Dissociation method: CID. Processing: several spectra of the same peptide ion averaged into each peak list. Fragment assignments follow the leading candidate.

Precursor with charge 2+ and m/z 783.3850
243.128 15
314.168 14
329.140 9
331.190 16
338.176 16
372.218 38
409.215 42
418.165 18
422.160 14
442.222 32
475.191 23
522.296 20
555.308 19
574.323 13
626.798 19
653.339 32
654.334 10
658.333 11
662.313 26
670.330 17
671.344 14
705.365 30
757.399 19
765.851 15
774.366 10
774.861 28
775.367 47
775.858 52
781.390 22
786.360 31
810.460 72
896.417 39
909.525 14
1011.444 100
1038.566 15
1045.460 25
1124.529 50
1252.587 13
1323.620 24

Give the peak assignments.
y8 1011.444, prec-NH3²⁺+2i 775.858, y9 1124.529, prec-NH3²⁺+i 775.367, y3 409.215, y7 896.417, b4 442.222, y5 653.339, prec-NH3²⁺ 774.861, y11²⁺ 662.313, y11 1323.620, y6 781.390, y4 522.296, b5 555.308, y10²⁺ 626.798, b6 670.330, y2 338.176, b2 243.128, b3 314.168, b6+i 671.344, y10 1252.587, y5+i 654.334, prec-H2O²⁺ 774.366, EAQ internal 329.140

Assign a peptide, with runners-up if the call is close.
LEAQLDDQMIAYR (prob. 99%)

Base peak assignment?
The ion y8 gives the peak at m/z 1011.444; it corresponds to the last 8 residues (DDQMIAYR), charge 1+.

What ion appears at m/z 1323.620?
Identity of m/z 1323.620: y11 - the last 11 residues (AQLDDQMIAYR), charge 1+.